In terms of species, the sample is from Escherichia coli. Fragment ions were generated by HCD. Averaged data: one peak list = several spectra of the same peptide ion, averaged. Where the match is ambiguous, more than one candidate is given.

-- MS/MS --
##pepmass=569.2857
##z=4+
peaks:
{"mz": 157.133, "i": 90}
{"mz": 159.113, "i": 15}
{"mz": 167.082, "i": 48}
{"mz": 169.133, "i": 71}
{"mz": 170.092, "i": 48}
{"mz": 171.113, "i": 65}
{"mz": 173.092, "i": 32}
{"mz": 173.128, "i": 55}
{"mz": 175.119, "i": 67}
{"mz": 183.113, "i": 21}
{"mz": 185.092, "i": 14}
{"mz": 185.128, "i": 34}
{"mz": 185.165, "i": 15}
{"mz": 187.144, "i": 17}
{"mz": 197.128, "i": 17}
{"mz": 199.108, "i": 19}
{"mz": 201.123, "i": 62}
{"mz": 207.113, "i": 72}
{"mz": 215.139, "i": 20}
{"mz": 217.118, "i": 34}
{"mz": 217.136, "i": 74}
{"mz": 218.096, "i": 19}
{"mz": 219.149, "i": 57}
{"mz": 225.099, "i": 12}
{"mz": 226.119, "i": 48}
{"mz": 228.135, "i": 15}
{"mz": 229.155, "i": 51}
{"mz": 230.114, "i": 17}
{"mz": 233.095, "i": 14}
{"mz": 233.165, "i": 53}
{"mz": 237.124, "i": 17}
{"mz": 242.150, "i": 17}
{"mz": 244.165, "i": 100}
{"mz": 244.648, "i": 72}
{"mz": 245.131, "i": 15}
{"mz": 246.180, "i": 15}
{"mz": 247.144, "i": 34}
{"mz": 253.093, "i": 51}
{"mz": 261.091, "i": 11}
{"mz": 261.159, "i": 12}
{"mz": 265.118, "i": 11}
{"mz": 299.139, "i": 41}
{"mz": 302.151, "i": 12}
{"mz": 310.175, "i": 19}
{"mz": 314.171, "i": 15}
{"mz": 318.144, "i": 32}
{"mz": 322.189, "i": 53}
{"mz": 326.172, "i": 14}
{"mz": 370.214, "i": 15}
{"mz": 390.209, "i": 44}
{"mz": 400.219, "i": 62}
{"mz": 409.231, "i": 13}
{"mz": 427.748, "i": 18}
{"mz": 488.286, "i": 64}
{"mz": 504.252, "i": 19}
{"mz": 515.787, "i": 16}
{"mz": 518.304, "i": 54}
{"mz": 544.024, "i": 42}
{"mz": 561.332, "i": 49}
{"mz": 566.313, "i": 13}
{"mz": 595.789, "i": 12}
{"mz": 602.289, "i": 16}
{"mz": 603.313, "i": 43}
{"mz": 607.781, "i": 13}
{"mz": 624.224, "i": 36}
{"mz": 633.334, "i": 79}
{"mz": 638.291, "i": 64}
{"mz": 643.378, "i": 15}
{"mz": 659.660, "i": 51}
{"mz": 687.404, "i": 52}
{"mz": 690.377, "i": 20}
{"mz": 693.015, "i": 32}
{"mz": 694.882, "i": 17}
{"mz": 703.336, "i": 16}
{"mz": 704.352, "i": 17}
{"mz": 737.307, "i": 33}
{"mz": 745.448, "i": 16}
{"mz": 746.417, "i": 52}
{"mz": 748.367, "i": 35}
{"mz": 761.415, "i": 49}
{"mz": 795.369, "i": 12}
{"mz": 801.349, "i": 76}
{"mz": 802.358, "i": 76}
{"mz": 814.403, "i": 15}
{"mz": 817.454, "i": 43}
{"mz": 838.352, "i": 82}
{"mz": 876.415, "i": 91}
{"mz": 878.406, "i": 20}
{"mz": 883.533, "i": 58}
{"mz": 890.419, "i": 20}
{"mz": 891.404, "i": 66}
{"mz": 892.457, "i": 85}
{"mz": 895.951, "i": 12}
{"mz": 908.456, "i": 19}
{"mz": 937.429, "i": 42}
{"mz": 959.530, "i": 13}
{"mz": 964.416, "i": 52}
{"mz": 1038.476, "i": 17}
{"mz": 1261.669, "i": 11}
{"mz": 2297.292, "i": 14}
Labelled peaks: 633.33 y_5; 175.12 y_1; 171.11 a_2; 400.22 y_7-H2O(2+); 518.30 y_4; 746.42 y_6; 659.66 y_19(3+); 390.21 y_3; 817.45 y_7; 544.02 y_21(4+); 199.11 b_2; 694.88 y_13(2+); 515.79 y_10(2+); 959.53 y_9; 409.23 y_7(2+); 566.31 y_11(2+); 895.95 y_17(2+)
Match: TPVADSEADKETAAAALDKTNR
How sure: high
PTMs: none; Formula: C93H156N28O38; Calculated monoisotopic mass: 2273.1135 Da; Explained intensity: 18%; Backbone bonds with an ion: 14 of 21